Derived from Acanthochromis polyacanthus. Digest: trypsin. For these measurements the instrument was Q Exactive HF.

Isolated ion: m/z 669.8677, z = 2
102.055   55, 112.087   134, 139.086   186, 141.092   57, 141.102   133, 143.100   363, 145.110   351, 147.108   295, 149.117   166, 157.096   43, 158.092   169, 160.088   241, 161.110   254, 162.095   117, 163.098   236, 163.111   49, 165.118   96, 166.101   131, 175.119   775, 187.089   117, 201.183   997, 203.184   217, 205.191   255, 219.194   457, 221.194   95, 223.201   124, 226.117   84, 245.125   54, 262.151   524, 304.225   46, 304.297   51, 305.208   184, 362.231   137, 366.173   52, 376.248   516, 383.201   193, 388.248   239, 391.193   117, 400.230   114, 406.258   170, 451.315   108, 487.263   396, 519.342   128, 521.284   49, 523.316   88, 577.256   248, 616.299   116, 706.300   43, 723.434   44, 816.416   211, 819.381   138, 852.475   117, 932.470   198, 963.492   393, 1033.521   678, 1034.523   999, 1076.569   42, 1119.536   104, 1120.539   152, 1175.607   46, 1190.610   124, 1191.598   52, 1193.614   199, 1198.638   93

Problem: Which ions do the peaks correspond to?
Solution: 175.119 = y1, 400.230 = y3, 487.263 = y4, 616.299 = y5, 816.416 = y7, 963.492 = y8, 376.248 = b1, 523.316 = b2, 723.434 = b4, 852.475 = b5, 158.092 = y1-17, 383.201 = y3-17, 102.055 = E immonium, 112.087 = R-17 immonium

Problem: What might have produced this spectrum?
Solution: {"(itraq8)-AFTVESPQR": "secure"}

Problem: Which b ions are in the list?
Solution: b1, b2, b4 and b5.

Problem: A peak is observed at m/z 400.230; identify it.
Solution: For m/z 400.230, the assignment is y3: the last 3 residues (PQR), charge 1+.

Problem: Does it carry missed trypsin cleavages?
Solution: The peptide contains none.